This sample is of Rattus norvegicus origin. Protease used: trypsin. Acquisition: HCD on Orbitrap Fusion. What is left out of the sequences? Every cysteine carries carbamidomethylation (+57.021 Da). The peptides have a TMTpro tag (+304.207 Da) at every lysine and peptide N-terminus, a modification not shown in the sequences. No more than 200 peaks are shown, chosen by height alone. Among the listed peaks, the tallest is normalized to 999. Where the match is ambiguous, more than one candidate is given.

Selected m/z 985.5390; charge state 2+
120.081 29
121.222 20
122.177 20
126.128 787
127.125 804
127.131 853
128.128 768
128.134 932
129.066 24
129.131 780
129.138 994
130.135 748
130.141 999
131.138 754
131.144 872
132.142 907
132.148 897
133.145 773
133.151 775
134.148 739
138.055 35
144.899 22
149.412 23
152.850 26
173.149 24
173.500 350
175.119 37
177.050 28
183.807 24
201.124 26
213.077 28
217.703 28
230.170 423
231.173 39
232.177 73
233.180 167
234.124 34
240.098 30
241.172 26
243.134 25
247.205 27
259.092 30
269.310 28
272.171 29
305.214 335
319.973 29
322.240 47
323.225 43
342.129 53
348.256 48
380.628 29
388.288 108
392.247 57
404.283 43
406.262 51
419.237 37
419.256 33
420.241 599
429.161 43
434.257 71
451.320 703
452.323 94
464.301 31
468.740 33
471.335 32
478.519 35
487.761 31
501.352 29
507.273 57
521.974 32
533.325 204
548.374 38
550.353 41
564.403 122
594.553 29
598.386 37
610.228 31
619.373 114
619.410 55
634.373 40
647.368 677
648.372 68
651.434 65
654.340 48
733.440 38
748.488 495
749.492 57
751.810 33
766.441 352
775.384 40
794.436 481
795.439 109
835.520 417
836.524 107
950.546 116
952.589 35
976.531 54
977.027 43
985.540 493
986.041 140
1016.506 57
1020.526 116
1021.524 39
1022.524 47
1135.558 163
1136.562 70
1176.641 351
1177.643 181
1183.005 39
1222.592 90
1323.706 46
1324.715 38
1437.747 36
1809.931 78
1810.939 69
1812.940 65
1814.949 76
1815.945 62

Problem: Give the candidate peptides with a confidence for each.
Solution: DLNFPEDSPSLK [99%]

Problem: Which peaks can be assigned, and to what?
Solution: 120.081 -> Imm-F, 126.128 -> tag reporter, 127.125 -> tag reporter, 127.131 -> tag reporter, 128.128 -> tag reporter, 128.134 -> tag reporter, 129.131 -> tag reporter, 129.138 -> tag reporter, 130.135 -> tag reporter, 130.141 -> tag reporter, 131.138 -> tag reporter, 131.144 -> tag reporter, 132.142 -> tag reporter, 132.148 -> tag reporter, 133.145 -> tag reporter, 133.151 -> tag reporter, 134.148 -> tag reporter, 201.124 -> int. SL, 305.214 -> cleaved tag, 342.129 -> int. PED, 392.247 -> a1+, 420.241 -> b1+, 429.161 -> int. PEDS, 451.320 -> y1+, 452.323 -> y1+ M+1, 533.325 -> b2+, 564.403 -> y2+, 619.373 -> a3+, 647.368 -> b3+, 648.372 -> b3+ M+1, 651.434 -> y3+, 748.488 -> y4+, 749.492 -> y4+ M+1, 766.441 -> a4+, 794.436 -> b4+, 795.439 -> b4+ M+1, 835.520 -> y5+, 836.524 -> y5+ M+1, 950.546 -> y6+, 976.531 -> prec-H2O++, 977.027 -> prec-H2O++ M+1, 985.540 -> prec++, 986.041 -> prec++ M+1, 1020.526 -> b6+, 1021.524 -> b6+ M+1, 1022.524 -> b6+ M+2, 1135.558 -> b7+, 1136.562 -> b7+ M+1, 1176.641 -> y8+, 1177.643 -> y8+ M+1, 1222.592 -> b8+, 1323.706 -> y9+, 1324.715 -> y9+ M+1, 1437.747 -> y10+

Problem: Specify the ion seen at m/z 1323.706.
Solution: The annotation at m/z 1323.706 is y9+, which stands for the last 9 residues (FPEDSPSLK), charge 1+.